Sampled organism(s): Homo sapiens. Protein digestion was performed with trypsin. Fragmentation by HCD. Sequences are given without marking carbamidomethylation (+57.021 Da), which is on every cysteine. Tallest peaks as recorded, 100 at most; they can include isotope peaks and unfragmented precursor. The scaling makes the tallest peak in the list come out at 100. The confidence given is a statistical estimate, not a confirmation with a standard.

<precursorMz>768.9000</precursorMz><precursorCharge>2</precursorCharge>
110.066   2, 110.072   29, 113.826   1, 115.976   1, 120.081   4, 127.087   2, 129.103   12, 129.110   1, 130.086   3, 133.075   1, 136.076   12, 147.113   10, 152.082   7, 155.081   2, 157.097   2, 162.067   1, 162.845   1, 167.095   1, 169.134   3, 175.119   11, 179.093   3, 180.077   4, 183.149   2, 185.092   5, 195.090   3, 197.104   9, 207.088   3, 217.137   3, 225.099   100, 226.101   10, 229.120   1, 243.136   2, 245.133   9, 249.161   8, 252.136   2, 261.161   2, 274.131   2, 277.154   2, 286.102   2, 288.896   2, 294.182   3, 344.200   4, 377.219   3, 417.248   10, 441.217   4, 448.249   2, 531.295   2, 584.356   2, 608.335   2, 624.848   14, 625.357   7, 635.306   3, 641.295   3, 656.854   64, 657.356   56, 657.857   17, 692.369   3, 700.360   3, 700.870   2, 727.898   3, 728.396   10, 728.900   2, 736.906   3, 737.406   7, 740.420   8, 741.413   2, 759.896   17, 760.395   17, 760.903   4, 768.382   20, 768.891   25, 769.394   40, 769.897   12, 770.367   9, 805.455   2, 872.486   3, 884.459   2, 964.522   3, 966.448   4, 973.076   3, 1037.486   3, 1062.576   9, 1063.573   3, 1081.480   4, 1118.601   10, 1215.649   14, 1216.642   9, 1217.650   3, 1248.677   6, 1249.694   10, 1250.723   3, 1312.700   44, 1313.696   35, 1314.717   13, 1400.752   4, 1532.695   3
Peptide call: HSPPGPPILAEM(+15.99)FK (0.99)
Chemical formula: C71H109N17O19S
Calculated monoisotopic mass: 1535.7806 Da
Error: +3.1 ppm
Intensity explained: 59%
Cleavages seen: 9 of 13
Neutral mass: 1535.785 Da
Ion assignments: 147.113 = y1; 294.182 = y2; 441.217 = y3; 641.295 = y5; 964.522 = y8; 531.295 = y9++; 1118.601 = y10; 1215.649 = y11; 608.335 = y11++; 1312.700 = y12; 656.854 = y12++; 225.099 = b2; 129.103 = y1-H2O; 130.086 = y1-NH3; 277.154 = y2-NH3; 377.219 = y3-CH4SO; 207.088 = b2-H2O; 197.104 = a2; 759.896 = prec-H2O++; 127.087 = int. PG-CO; 155.081 = int. PG; 157.097 = int. SP-CO; 185.092 = int. SP; 252.136 = int. PPG; 110.072 = H immonium; 120.081 = F immonium; 226.101 = b2 isotope; 657.356 = y12++ isotope; 657.857 = y12++ 2nd isotope; 760.395 = prec-H2O++ isotope; 760.903 = prec-H2O++ 2nd isotope; 1216.642 = y11 isotope; 1217.650 = y11 2nd isotope; 1313.696 = y12 isotope